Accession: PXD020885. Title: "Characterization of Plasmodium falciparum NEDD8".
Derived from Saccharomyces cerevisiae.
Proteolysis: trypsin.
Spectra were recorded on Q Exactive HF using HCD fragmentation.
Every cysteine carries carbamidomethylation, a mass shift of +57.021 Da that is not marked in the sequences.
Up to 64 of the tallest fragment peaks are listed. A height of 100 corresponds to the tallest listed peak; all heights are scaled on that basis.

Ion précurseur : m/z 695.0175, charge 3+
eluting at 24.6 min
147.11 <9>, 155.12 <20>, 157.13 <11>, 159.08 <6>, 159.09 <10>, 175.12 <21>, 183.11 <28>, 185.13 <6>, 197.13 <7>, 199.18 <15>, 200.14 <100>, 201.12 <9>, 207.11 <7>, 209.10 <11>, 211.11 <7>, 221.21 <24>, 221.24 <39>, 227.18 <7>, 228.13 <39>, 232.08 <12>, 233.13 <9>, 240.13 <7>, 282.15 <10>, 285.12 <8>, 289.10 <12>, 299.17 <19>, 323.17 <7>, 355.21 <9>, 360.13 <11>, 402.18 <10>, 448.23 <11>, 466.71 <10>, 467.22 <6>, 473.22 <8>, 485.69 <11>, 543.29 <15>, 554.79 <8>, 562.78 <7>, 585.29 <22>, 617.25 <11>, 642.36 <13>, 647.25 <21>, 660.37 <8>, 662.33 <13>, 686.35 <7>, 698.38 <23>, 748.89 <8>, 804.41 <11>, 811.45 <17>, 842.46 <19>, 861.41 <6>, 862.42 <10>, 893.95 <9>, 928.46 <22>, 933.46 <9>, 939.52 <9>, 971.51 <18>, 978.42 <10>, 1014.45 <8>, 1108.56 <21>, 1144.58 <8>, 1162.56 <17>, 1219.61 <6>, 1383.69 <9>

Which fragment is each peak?
147.11 → y1
355.21 → y3
543.29 → y5
642.36 → y6
842.46 → y8
971.51 → y9
1108.56 → y10
554.79 → y10^2
1383.69 → y12
748.89 → y13^2
928.46 → y16^2
228.13 → b2
299.17 → b3
933.46 → b16^2
201.12 → y2-NH3
1219.61 → y11-NH3
804.41 → y14-NH3^2
211.11 → b2-NH3
282.15 → b3-NH3
200.14 → a2
157.13 → int. LA-CO
185.13 → int. LA
209.10 → int. HA
232.08 → int. AC
289.10 → int. CQ
360.13 → int. ACQ
402.18 → int. CQL
467.22 → int. HESI
473.22 → int. LACQ

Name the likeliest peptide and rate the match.
NLACQLFQHESIVSTHAK
ID confidence: 0.99

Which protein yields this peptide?
Large ribosomal subunit protein bL17m (MRPL8, P22353), residues 22 to 39.

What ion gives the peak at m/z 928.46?
The annotation at m/z 928.46 is y16^2, which stands for the last 16 residues (ACQLFQHESIVSTHAK), charge 2+.

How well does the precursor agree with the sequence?
The error is -0.5 ppm, given a calculated m/z of 695.0178.

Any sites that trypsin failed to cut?
No, none.